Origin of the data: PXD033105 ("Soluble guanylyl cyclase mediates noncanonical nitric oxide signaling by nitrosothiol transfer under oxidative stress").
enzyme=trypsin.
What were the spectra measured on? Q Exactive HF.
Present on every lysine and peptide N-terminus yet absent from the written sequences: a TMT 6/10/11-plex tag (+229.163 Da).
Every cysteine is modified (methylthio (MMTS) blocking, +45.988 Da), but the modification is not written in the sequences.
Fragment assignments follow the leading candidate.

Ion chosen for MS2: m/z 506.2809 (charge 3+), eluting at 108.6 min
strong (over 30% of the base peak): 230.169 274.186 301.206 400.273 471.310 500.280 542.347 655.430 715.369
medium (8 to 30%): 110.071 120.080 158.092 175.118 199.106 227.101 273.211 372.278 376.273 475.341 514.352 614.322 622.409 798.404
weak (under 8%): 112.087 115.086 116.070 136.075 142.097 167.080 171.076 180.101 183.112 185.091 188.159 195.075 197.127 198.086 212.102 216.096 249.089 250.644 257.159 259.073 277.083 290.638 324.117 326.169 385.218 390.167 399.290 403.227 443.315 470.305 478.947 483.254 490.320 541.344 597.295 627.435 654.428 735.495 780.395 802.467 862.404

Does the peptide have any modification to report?
Modified: yes (oxidation on M6).

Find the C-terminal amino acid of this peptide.
R, that is, arginine.

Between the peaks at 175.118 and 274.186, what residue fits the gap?
Gap: 99.068 | Match: valine (V) | Residue mass: 99.068

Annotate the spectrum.
175.118 → y1
274.186 → y2
403.227 → y3
500.280 → y4
250.644 → y4 2+
614.322 → y5
715.369 → y6
862.404 → y7
301.206 → b1
400.273 → b2
471.310 → b3
542.347 → b4
655.430 → b5
802.467 → b6
158.092 → y1-NH3
257.159 → y2-NH3
385.218 → y3-H2O
483.254 → y4-NH3
597.295 → y5-NH3
798.404 → y7-CH4SO
273.211 → a1
372.278 → a2
443.315 → a3
514.352 → a4
627.435 → a5
198.086 → internal TN-H2O
199.106 → internal PE-CO
212.102 → internal NP
216.096 → internal TN
227.101 → internal PE
249.089 → internal M[Oxidation]T
326.169 → internal PEV
112.087 → R-NH3 immonium
230.169 → cleaved tag

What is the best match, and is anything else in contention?
1. AVAALM[Oxidation]TNPEVR [99%]

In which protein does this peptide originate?
Cullin-associated NEDD8-dissociated protein 2 (Cand2, Q9R0L4, Rattus norvegicus), residues 1221 to 1232.